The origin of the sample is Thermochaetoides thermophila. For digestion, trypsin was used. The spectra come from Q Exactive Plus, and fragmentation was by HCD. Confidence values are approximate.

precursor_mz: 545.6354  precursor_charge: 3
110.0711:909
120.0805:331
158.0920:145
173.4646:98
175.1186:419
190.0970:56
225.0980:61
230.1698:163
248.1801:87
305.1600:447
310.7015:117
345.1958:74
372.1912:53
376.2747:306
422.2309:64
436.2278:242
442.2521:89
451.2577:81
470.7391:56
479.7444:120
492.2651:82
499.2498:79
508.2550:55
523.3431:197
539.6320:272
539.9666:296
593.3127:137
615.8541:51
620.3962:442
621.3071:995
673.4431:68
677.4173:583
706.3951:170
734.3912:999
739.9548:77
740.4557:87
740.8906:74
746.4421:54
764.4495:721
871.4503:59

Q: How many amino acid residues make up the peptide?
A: The peptide has 10 residues.

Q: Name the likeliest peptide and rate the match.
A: [TMT6plex]-DFEIHSGPFK[TMT6plex] (almost certain, 99%)

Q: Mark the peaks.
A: 376.2747 y1, 523.3431 y2, 620.3962 y3, 310.7015 y3²⁺, 677.4173 y4, 764.4495 y5, 451.2577 y6²⁺, 345.1958 b1, 492.2651 b2, 621.3071 b3, 734.3912 b4, 871.4503 b5, 436.2278 b5²⁺, 479.7444 b6²⁺, 508.2550 b7²⁺, 746.4421 y5-H2O, 442.2521 y6-H2O²⁺, 470.7391 b6-H2O²⁺, 499.2498 b7-H2O²⁺, 593.3127 a3, 706.3951 a4, 539.6320 precursor-H2O³⁺, 225.0980 internal HS, 110.0711 H immonium, 120.0805 F immonium, 230.1698 whole tag, 539.9666 precursor-H2O³⁺ M+1

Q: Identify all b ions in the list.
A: b1, b2, b3, b4, b5, b6 and b7.

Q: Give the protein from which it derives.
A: Putative oxysterol binding protein (CTHT_0010330, G0S0K4, Chaetomium thermophilum), residues 267 to 276.

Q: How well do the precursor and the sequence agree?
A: Computed m/z 545.6363, giving -1.6 ppm error.

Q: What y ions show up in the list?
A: y1, y2, y3, y4, y5 and y6.